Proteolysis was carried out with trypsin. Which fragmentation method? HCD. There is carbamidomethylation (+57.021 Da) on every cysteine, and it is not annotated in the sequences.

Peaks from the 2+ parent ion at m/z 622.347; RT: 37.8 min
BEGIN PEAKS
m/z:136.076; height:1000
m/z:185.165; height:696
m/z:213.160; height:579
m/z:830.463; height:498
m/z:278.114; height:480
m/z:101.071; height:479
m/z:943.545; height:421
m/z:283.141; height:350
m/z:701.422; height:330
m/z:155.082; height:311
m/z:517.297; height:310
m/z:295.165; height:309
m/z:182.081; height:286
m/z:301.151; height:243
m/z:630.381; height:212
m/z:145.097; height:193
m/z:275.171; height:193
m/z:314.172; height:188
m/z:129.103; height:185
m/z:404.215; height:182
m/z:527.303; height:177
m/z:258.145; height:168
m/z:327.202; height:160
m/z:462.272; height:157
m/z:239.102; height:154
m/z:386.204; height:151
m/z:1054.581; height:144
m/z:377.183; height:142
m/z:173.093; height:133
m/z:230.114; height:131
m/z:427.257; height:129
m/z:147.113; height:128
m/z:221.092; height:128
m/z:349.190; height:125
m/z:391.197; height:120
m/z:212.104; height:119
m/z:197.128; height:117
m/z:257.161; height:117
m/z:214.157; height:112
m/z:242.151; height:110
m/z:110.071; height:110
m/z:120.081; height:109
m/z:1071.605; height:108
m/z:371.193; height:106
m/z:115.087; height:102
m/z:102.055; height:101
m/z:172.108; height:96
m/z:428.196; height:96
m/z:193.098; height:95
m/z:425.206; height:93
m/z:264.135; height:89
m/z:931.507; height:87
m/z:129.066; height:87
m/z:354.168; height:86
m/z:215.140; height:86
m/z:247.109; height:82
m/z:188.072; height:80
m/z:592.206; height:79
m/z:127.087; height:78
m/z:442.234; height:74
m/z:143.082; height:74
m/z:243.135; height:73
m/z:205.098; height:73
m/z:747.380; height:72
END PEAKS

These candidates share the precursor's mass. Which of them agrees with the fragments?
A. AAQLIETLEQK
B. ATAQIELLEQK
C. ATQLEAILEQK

C, ATQLEAILEQK. Match counts for b and y ions: 6 for A, 7 for B and 11 for C.

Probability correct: 99%
Annotated peaks:
y7: 830.463
Q immonium: 101.071
y8: 943.545
b3-H2O: 283.141
y6: 701.422
b2-H2O: 155.082
y4: 517.297
b3: 301.151
y5: 630.381
a2: 145.097
y2: 275.171
int(LEA): 314.172
y1-H2O: 129.103
y3: 404.215
y9-H2O²⁺: 527.303
y2-NH3: 258.145
y3-H2O: 386.204
y9-NH3: 1054.581
b2: 173.093
int(LEAI): 427.257
y1: 147.113
y2-H2O: 257.161
y9: 1071.605
int(QLE): 371.193
E immonium: 102.055